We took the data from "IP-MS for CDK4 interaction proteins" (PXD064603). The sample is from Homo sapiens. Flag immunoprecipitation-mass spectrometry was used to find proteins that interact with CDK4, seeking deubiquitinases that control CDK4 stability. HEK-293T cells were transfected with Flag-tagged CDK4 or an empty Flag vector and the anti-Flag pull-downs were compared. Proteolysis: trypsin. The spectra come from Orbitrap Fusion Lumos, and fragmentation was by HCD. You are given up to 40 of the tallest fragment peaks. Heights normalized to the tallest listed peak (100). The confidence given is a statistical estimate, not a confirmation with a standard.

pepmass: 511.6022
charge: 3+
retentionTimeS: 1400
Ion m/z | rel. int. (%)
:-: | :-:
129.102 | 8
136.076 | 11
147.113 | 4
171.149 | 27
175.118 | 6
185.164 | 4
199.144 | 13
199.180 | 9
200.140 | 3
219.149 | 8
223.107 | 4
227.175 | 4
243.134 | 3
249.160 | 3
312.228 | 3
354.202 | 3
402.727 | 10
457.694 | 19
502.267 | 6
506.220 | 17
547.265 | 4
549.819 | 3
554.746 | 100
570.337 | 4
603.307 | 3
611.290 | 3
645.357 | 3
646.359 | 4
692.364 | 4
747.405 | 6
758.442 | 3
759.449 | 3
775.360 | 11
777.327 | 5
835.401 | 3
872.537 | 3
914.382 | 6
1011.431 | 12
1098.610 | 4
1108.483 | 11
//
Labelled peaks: y(1) 175.12, y(4) 547.27, y(6) 777.33, y(7) 914.38, y(7)^2 457.69, y(8) 1011.43, y(8)^2 506.22, y(9) 1108.48, y(9)^2 554.75, y(10)^2 611.29, b(2) 199.14, b(3) 312.23, a(2) 171.15, internal II-CO 199.18, internal II 227.18
Top hit: VVIIPPHDDC(+71.04)TPR
Confidence: 0.70
Other possibilities: another sequence or form (0.30)
Observed mass: 1531.785 Da